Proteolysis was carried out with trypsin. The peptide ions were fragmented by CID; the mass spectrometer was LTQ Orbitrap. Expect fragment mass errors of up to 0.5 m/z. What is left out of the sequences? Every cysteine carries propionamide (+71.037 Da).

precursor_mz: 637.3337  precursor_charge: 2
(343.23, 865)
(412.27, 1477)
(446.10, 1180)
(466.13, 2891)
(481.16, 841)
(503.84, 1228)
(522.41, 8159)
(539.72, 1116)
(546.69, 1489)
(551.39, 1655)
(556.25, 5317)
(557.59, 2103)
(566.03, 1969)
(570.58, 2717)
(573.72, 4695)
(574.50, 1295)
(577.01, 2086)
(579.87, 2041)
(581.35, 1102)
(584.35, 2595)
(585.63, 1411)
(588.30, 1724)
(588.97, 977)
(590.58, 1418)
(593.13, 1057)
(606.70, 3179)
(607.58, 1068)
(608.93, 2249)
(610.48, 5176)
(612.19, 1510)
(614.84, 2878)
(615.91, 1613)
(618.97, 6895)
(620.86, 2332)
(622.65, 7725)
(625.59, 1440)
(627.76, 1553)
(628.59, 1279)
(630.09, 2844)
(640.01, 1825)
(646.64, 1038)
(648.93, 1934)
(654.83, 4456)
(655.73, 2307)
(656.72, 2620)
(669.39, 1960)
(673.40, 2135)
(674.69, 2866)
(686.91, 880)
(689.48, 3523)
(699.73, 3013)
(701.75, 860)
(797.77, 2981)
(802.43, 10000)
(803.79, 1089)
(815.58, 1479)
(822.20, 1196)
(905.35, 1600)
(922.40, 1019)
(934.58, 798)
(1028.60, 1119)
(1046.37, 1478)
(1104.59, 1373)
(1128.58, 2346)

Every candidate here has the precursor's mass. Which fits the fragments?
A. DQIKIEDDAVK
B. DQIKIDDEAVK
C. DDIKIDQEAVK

The answer is C, DDIKIDQEAVK. Compare the matched b and y ions: 2 for A, 3 for B and 9 for C.

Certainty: very strong
Interpreted peaks: y4 446.10 | y9 2+ 522.41 | y10 2+ 579.87 | y6 689.48 | y7 802.43 | b9 1028.60